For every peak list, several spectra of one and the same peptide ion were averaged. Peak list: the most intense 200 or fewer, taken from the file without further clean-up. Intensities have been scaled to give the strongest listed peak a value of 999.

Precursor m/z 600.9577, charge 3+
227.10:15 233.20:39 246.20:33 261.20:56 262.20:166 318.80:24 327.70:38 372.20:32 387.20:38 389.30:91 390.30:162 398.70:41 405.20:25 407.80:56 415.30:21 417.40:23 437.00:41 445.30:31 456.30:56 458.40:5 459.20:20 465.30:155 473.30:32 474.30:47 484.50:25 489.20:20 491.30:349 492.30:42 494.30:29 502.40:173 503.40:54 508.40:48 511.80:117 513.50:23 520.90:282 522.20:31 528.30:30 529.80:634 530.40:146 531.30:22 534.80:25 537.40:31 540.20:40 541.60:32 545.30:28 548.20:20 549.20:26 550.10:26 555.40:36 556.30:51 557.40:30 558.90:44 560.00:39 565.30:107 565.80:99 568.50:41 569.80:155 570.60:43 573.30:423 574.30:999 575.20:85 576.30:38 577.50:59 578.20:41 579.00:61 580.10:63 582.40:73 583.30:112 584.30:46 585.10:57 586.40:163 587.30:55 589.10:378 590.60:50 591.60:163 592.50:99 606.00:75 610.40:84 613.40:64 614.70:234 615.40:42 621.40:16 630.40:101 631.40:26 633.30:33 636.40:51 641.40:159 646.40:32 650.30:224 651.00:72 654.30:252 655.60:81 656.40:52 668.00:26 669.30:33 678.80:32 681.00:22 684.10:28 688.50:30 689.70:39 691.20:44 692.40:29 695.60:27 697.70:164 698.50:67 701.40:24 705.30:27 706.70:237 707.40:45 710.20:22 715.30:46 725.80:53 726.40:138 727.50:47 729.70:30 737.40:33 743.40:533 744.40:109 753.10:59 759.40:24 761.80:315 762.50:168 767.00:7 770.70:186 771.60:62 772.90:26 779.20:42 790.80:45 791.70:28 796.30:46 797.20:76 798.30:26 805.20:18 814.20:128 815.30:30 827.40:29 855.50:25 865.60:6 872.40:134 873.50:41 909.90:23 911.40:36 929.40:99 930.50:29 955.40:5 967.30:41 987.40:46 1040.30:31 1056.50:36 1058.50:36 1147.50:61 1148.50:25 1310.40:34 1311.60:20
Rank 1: FLQLAGIEDC(cam)YTQSR
ID confidence: confident
Modifications: carbamidomethylation on C10; Calculated mass: 1799.8512 Da; From protein: Small ribosomal subunit protein uS5 (rps2, O74892); Position in protein: 186-200; Taxon: Schizosaccharomyces pombe; Order taken from the database: F1-L2, D9-C10, S14-R15
Marked peaks:
- b2, 261.20
- y2, 262.20
- b3, 389.30
- y3, 390.30
- y7++, 465.30
- y4, 491.30
- y4 M+1, 492.30
- b4, 502.40
- b4 M+1, 503.40
- y8-H2O++, 520.90
- y8++, 529.80
- b10-H2O++, 565.30
- b5, 573.30
- b10++, 574.30
- y9++, 586.40
- y10++, 614.70
- b6, 630.40
- b6 M+1, 631.40
- y11-H2O++, 641.40
- y11++, 650.30
- y5, 654.30
- b12++ or y12++, 706.70
- b7, 743.40
- b7 M+1, 744.40
- b13-H2O++ or y13-H2O++, 761.80
- b13++ or y13++, 770.70
- b14++ or y6, 814.20
- b8, 872.40
- b8 M+1, 873.50
- y7, 929.40
- y7 M+1, 930.50
- y8, 1058.50
- b10, 1147.50
- b10 M+1, 1148.50

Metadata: The biological material was derived from Schizosaccharomyces pombe. Fragmented by CID. Fragment m/z values are accurate only to about 0.5.